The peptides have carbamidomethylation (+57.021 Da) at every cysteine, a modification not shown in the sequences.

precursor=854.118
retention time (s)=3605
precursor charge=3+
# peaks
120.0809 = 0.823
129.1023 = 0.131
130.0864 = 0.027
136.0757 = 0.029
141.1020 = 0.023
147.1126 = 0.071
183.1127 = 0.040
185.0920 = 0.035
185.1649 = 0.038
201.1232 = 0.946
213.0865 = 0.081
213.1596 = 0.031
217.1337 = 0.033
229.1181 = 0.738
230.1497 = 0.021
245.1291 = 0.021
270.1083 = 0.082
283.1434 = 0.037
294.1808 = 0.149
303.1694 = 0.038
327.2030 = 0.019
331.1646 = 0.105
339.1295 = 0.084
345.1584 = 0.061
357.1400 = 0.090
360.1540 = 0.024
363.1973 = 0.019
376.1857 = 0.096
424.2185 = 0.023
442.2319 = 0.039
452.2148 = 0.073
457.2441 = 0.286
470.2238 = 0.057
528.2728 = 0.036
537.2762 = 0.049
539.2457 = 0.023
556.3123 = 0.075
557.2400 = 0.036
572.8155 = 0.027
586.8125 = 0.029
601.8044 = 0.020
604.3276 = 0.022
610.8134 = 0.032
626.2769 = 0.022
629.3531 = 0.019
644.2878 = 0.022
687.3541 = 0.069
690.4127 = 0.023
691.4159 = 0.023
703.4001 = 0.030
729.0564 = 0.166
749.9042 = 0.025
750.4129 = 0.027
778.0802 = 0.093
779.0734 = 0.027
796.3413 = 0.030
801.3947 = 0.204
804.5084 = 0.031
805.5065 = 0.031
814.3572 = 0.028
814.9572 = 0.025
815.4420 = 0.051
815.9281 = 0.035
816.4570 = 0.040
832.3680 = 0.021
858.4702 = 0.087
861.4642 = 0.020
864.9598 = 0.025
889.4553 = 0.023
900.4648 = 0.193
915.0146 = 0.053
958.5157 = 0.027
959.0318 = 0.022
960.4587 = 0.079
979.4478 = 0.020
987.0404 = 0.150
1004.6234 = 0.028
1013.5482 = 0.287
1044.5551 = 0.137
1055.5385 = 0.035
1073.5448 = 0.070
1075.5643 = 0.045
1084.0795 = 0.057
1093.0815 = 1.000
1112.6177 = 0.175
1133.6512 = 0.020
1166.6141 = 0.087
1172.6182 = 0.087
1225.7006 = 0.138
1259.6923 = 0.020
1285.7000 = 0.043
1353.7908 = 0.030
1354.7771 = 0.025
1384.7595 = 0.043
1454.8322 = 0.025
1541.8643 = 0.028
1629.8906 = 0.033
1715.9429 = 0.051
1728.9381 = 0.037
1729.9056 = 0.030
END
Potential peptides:
#1 DLFPDGSISSSTKLVLVNMVYFK [99%]
From protein: Serpin B13 (SERPINB13, Q9UIV8) | Position in protein: 162-184 | Species: Homo sapiens | Precursor neutral mass: 2559.332 Da | Residues the ladder does not order: D1-L2, G6-S7
Fragment matches:
120.0809 → immonium F
129.1023 → y1-H2O+
130.0864 → y1-NH3+
136.0757 → immonium Y
147.1126 → y1+
185.0920 → int(PD-CO)
185.1649 → int(LV-CO)
201.1232 → a2+
213.0865 → int(PD)
213.1596 → int(LV)
217.1337 → int(FP-CO)
229.1181 → b2+
230.1497 → int(TK)
245.1291 → int(FP)
270.1083 → int(PDG)
294.1808 → y2+
327.2030 → int(LVN)
345.1584 → int(VNM)
357.1400 → int(PDGS)
360.1540 → int(FPD)
376.1857 → b3+
457.2441 → y3+
470.2238 → int(PDGSI)
556.3123 → y4+
687.3541 → y5+
729.0564 → y20+++
778.0802 → y21+++
801.3947 → y6+
814.9572 → y14++
858.4702 → y15++
900.4648 → y7+
915.0146 → y16++
987.0404 → y18++
1013.5482 → y8+
1044.5551 → y19++
1084.0795 → y20-H2O++
1093.0815 → y20++
1112.6177 → y9+
1166.6141 → y21++
1225.7006 → y10+
1353.7908 → y11+
1454.8322 → y12+
1541.8643 → y13+
1715.9429 → y15+

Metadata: Material from Homo sapiens was analysed. Cleavage enzyme: trypsin. How were the ions fragmented? By HCD.